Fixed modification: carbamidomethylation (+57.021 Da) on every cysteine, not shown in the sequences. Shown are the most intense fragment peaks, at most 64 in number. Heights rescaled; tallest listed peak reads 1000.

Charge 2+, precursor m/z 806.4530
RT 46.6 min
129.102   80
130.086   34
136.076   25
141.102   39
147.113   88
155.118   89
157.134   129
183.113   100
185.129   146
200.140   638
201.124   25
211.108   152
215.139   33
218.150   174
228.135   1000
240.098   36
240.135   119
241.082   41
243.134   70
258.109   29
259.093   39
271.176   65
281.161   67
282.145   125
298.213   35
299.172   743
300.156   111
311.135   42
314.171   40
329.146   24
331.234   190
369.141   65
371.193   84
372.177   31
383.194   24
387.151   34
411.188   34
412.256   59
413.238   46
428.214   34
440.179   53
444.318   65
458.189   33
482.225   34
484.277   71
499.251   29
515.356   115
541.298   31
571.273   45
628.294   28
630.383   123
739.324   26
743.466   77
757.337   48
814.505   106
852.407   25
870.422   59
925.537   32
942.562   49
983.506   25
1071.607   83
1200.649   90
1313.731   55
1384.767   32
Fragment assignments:
147.113 y(1) +K
218.150 y(2) +A
331.234 y(3) +I
444.318 y(4) +I
515.356 y(5) +A
630.383 y(6) +D
743.466 y(7) +I
814.505 y(8) +A
942.562 y(9) +Q
1071.607 y(10) +E
1200.649 y(11) +E
1313.731 y(12) +L
1384.767 y(13) +A
228.135 b(2) +NL
299.172 b(3) +A
412.256 b(4) +L
541.298 b(5) +E
129.102 y(1)-H2O
130.086 y(1)-NH3
201.124 y(2)-NH3
925.537 y(9)-NH3
211.108 b(2)-NH3
281.161 b(3)-H2O
282.145 b(3)-NH3
852.407 b(8)-NH3
200.140 a(2)
271.176 a(3)
157.134 internal LA-CO
185.129 internal LA
215.139 internal LE-CO
240.098 internal EQ-H2O
241.082 internal EE-H2O
243.134 internal LE
258.109 internal EQ
259.093 internal EE
298.213 internal LAL
300.156 internal AID
311.135 internal EQA-H2O
314.171 internal ALE
329.146 internal EQA
369.141 internal EEQ-H2O
371.193 internal AIDA
372.177 internal LEE
387.151 internal EEQ
413.238 internal IDAI
428.214 internal QAID
458.189 internal EEQA
Match: NLALEEQAIDAIIAK
P(correct): 99%
Next best: none close
Chemical formula: C71H122N18O24
Calculated mass: 1610.8879 Da
Precursor mass error: +2.2 ppm
Matched intensity: 86%
Bond coverage: 13 of 14
Neutral mass: 1610.891 Da

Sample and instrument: Material from Vibrio anguillarum was analysed. Cultures in LB with 2% salt (LBs20) at 25°C harvested at several OD600 values or grown in M9va with salmon serum; pellet and secretome separated, bead homogenization, TCA precipitation, trypsin digestion, nanoLC-MS/MS on Ultimate 3000 with Q Exactive. Protein cleavage by trypsin. Instrument: Q Exactive, HCD.